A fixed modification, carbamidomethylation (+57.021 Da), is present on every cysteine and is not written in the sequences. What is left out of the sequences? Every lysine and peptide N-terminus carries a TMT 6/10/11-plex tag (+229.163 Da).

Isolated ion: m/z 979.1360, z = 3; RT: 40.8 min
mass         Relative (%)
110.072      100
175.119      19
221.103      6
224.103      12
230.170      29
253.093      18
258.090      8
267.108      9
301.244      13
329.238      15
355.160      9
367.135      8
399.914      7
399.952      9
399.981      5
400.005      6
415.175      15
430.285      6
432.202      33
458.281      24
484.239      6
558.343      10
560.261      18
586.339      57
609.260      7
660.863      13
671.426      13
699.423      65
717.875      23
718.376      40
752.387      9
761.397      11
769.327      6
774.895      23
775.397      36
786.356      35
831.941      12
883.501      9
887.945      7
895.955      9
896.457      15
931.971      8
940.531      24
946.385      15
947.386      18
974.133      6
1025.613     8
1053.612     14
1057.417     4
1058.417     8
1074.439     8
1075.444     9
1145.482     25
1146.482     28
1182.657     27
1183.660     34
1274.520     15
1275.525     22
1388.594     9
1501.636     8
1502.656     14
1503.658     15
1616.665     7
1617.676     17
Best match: VEQLPSGLEHDNLEAQCPEQPCR (99%)
Chemical formula: C119[13C]4H196N35[15N]O43S2 | Monoisotopic mass: 2934.3803 Da | Error: +2.0 ppm | Matched intensity: 81% | Bond coverage: 19 of 22 | Protein: Pyridoxal-dependent decarboxylase domain-containing protein 1 (Pdxdc1, A0A1W2Q6L1) | Protein positions: 769-791 | Order not fixed by the main ion series: P5-S6, P18-E19, P21-C22
Peak labels: [(175.119, "y1+"), (432.202, "y3+"), (560.261, "y4+"), (786.356, "y6+"), (946.385, "y7+"), (1074.439, "y8+"), (1145.482, "y9+"), (1274.520, "y10+"), (1616.665, "y13+"), (329.238, "b1+"), (458.281, "b2+"), (586.339, "b3+"), (699.423, "b4+"), (883.501, "b6+"), (940.531, "b7+"), (1053.612, "b8+"), (1182.657, "b9+"), (717.875, "b11++"), (774.895, "b12++"), (895.955, "b14++"), (415.175, "y3-NH3+"), (769.327, "y6-NH3+"), (1057.417, "y8-NH3+"), (301.244, "a1+"), (430.285, "a2+"), (558.343, "a3+"), (671.426, "a4+"), (1025.613, "a8+"), (253.093, "HD internal"), (258.090, "CP internal"), (267.108, "EH internal"), (355.160, "PEQ internal"), (367.135, "HDN internal"), (484.239, "PSGLE internal"), (110.072, "H immonium"), (230.170, "whole tag"), (718.376, "b11++ iso1"), (775.397, "b12++ iso1"), (896.457, "b14++ iso1"), (1075.444, "y8+ iso1"), (1146.482, "y9+ iso1"), (1183.660, "b9+ iso1"), (1275.525, "y10+ iso1")]

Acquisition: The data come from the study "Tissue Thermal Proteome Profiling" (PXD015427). The sample is from Rattus norvegicus. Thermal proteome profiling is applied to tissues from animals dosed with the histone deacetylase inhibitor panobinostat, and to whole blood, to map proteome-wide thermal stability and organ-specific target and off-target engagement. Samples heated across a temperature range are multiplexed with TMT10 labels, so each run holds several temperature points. The digestion used trypsin. Spectra were acquired by HCD fragmentation; the instrument was Q Exactive.